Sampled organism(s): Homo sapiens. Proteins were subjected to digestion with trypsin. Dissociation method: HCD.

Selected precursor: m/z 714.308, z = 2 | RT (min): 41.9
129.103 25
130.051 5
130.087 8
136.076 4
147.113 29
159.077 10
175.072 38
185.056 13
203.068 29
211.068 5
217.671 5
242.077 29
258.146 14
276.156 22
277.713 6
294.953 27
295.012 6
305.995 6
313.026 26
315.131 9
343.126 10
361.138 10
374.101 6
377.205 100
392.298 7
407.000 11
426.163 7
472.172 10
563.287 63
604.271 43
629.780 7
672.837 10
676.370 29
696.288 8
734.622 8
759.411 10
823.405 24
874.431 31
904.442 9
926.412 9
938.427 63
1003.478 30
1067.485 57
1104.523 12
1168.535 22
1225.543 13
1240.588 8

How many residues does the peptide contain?
12 residues in total.

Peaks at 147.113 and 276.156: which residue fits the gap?
The residue matching the gap of 129.043 is glutamate (E), residue mass 129.043.

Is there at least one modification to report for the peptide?
Modified: yes (oxidation on M7).

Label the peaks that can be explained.
147.113 (y1 +K), 276.156 (y2 +E), 377.205 (y3 +T), 563.287 (y4 +W), 676.370 (y5 +L), 823.405 (y6 +M(ox)), 938.427 (y7 +D), 1067.485 (y8 +E), 1168.535 (y9 +T), 1225.543 (y10 +G), 203.068 (b2 +DS), 361.138 (b4 +GT), 129.103 (y1-H2O), 130.087 (y1-NH3), 258.146 (y2-H2O), 759.411 (y6-CH4SO), 874.431 (y7-CH4SO), 1003.478 (y8-CH4SO), 1104.523 (y9-CH4SO), 604.271 (y10-H2O 2+), 185.056 (b2-H2O), 242.077 (b3-H2O), 343.126 (b4-H2O), 472.172 (b5-H2O), 175.072 (a2), 159.077 (internal GT)

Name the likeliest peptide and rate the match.
DSGTEDM(ox)LWTEK (almost certain)

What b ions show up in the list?
b2 and b4.

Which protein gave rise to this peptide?
ATPase family AAA domain-containing protein 5 (ATAD5, Q96QE3), residues 1046 to 1057.

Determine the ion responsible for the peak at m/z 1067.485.
The peak at m/z 1067.485 is assigned to y8, which represents the last 8 residues (EDMLWTEK), charge 1+.